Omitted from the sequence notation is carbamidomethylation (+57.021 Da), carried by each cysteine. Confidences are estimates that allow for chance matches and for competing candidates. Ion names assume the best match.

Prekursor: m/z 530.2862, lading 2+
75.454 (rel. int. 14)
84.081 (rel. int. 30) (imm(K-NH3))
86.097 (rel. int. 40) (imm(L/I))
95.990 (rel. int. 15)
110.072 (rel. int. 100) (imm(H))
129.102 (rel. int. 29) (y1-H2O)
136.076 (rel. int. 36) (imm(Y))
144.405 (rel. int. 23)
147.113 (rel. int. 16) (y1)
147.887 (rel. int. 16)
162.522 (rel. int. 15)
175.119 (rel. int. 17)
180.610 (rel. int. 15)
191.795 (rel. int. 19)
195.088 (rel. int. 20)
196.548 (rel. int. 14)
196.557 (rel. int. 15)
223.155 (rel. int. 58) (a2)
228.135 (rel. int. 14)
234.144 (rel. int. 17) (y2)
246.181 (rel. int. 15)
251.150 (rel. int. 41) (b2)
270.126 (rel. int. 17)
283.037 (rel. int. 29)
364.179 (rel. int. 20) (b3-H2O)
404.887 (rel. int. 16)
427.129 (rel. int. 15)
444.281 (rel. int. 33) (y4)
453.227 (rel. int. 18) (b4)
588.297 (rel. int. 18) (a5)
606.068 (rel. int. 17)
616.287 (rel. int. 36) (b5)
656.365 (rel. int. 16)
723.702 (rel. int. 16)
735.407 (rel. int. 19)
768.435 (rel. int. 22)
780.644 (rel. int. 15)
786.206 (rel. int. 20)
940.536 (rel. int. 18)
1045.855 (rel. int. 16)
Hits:
1. HIMAYPISK	0.99
Modified residues: none; Molecular formula: C49H78N12O12S; Calculated monoisotopic mass: 1058.5583 Da; Explained intensity: 52%; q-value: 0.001; Protein match: Hydroxy-delta-5-steroid dehydrogenase, 3 beta- and steroid delta-isomerase (HSD3B7, A0A671Y9V7); Observed mass: 1058.558 Da

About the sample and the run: In terms of species, the sample is from Sparus aurata. Conditions of this sample: material: liver; trial: net handling; time: 45 days. Protein digestion was performed with trypsin. For these measurements the instrument was Q Exactive.